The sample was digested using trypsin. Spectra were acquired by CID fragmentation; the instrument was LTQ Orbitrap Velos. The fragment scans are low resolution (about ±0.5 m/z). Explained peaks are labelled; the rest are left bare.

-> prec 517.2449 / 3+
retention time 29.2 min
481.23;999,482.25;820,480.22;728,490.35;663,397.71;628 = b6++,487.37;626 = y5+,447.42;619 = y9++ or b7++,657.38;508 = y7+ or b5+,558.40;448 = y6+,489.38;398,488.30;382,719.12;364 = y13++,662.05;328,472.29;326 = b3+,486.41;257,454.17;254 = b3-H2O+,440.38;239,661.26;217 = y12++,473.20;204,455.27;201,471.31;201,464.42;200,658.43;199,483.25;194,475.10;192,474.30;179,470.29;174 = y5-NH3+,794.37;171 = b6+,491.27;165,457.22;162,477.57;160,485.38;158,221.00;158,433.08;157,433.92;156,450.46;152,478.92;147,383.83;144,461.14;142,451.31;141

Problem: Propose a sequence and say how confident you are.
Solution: LDY(+79.97)GQHVVAGTPGR
How sure: 99%
Also possible: -

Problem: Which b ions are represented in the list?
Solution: b3 and b6.